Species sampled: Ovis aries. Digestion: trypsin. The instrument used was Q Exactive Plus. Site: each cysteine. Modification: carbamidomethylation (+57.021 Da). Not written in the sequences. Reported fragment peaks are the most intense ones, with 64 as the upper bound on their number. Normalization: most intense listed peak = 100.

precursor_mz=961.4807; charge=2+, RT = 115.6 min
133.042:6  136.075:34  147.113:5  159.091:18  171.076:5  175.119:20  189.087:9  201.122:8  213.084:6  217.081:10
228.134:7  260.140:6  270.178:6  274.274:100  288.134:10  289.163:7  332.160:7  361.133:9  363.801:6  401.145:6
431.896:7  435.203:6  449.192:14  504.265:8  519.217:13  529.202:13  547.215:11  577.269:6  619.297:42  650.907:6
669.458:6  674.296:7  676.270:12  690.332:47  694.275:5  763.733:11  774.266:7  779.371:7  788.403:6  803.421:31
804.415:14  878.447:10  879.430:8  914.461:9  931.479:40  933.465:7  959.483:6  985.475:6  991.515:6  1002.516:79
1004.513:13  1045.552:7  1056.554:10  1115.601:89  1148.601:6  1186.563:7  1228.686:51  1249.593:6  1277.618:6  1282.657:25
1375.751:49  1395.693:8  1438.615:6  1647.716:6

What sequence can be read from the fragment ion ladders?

Precursor record: m/z 961.4807 | charge 2+ | neutral mass 1920.947 Da.

Series: y; read from: C-terminus; start: water plus a proton (19.018):
y1 175.119: +156.101 = R
y2 289.163: +114.044 = N
y3 449.192: +160.029 = C(+57.02)
y5 619.297: +170.105 = a gap that could be A + V, or G + L/I
y6 690.332: +71.035 = A
y7 803.421: +113.089 = L/I
y8 931.479: +128.058 = Q
y9 1002.516: +71.037 = A
y10 1115.601: +113.085 = L/I
y11 1228.686: +113.085 = L/I
y12 1375.751: +147.065 = F
Subtract the last y ion from the whole peptide (MH+): 546.20 = an open gap

b series, read from the N-terminus, beginning at a proton (1.007):
b? 361.133: +360.126 = an open gap
b? 547.215: +186.082 = W
b? 694.275: +147.060 = F

Together the steps give {360.126}WFLLAQLA{170.105}CNR, with each open stretch written as its mass. Leu and Ile weigh the same, so both are written L.

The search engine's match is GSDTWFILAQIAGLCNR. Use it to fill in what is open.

360.126: GSDT, 360.128 by calculation
170.105: GL, 170.106 by calculation
Whole peptide: calculated 1920.952 Da, measured 1920.947.

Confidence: secure
Explained peaks:
| m/z | ion |
|---|---|
| 133.04 | immonium C(cam) |
| 159.09 | immonium W |
| 175.12 | y1 |
| 189.09 | DT-CO internal |
| 217.08 | DT internal |
| 260.14 | TW-CO internal |
| 288.13 | TW internal |
| 289.16 | y2 |
| 361.13 | b4 |
| 435.20 | TWF internal |
| 449.19 | y3 |
| 519.22 | a5 |
| 529.20 | b5-H2O |
| 547.22 | b5 |
| 619.30 | y5 |
| 676.27 | b6-H2O |
| 690.33 | y6 |
| 694.28 | b6 |
| 803.42 | y7 |
| 914.46 | y8-NH3 |
| 931.48 | y8 |
| 985.48 | y9-NH3 |
| 1002.52 | y9 |
| 1115.60 | y10 |
| 1228.69 | y11 |
| 1375.75 | y12 |